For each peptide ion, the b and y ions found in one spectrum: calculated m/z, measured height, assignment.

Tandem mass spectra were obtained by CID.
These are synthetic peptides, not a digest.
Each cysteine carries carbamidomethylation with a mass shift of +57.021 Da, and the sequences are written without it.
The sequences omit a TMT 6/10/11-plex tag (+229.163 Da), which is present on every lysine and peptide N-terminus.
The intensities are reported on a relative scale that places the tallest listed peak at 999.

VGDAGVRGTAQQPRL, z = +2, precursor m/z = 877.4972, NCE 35
329.2386 20 b1
385.2558 30 y3
386.2601 30 b2
501.2870 250 b3
563.3280 10 y10(2+)
572.3242 20 b4
591.8387 10 y11(2+)
621.3436 10 b11(2+)
627.3573 999 y12(2+)
629.3456 20 b5
641.3729 20 y5
685.3729 50 b12(2+)
712.4100 20 y6
713.3815 20 y14(2+)
728.4140 30 b6
733.8993 10 b13(2+)
811.9498 410 b14(2+)
813.4577 210 y7
870.4792 40 y8
884.5151 20 b7
941.5366 10 b8
1241.6799 20 b11
1253.7073 130 y12
1369.7385 50 b12

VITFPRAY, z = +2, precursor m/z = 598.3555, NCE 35
182.0812 20 y1
253.1183 40 y2
253.6397 20 y4(2+)
329.2386 400 b1
409.2194 10 y3
442.3227 240 b2
472.3000 999 b6(2+)
506.2722 150 y4
507.8185 150 b7(2+)
543.3704 270 b3
653.3406 120 y5
690.4388 549 b4
754.3882 360 y6
787.4915 20 b5
867.4723 769 y7

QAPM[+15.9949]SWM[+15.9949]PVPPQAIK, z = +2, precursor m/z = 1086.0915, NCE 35
358.2288 30 b1
376.2757 90 y1
429.2659 50 b2
489.3598 30 y2
560.3969 40 y3
673.3541 20 b4
688.4555 50 y4
760.3861 20 b5
785.5082 50 y5
871.9622 60 y13(2+)
882.5610 999 y6
907.4808 40 y14(2+)
946.4654 80 b6
981.6295 10 y7
1093.5009 20 b7
1225.7177 330 y9
1289.6219 300 b9
1411.7969 10 y10
1498.8290 10 y11
1742.9171 30 y13
1795.9072 30 b14
1813.9542 10 y14

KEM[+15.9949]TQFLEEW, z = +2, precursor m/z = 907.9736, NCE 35
546.8098 125 b5(2+)
587.4281 83 b1
620.3440 375 b6(2+)
676.8860 458 b7(2+)
716.4707 125 b2
741.4073 708 b8(2+)
805.9286 999 b9(2+)
1092.6123 83 b5
1239.6808 83 b6
1352.7648 42 b7

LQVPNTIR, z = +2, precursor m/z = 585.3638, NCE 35
175.1190 140 y1
288.2030 50 y2
343.2543 370 b1
389.2507 40 y3
471.3128 699 b2
503.2936 20 y4
570.3813 999 b3
600.3464 529 y5
667.4340 20 b4
699.4148 290 y6
781.4769 190 b5
827.4734 639 y7
882.5247 330 b6
995.6087 300 b7

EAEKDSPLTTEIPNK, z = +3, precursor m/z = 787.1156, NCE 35
294.1894 20 y3(2+)
359.2128 30 b1
376.2757 80 y1
430.2499 20 b2
458.7788 20 b4(2+)
490.3187 40 y2
516.3004 460 y7(2+)
559.2925 100 b3
587.3714 859 y3
608.3347 30 b7(2+)
664.8848 180 y10(2+)
700.4555 160 y4
715.4006 130 b9(2+)
765.9244 110 b10(2+)
829.4981 100 y5
830.4457 999 b11(2+)
886.9877 829 b12(2+)
901.0272 30 y12(2+)
930.5458 70 y6
965.5485 10 y13(2+)
992.5356 10 b14(2+)
1001.0671 50 y14(2+)
1031.5934 130 y7
1118.6094 30 b6
1241.7302 20 y9
1328.7623 100 y10
1772.9683 10 b12

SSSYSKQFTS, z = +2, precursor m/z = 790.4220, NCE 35
317.2022 40 b1
404.2343 40 b2
463.7609 20 y6(2+)
491.2663 50 b3
545.2925 10 y7(2+)
549.8134 130 b6(2+)
613.8427 470 b7(2+)
632.3246 10 y9(2+)
654.3297 50 b4
687.3769 629 b8(2+)
737.9008 999 b9(2+)
741.3616 50 b5
839.4824 40 y5
926.5145 110 y6
1089.5778 70 y7
1098.6195 30 b6
1176.6099 70 y8
1226.6781 10 b7
1263.6418 90 y9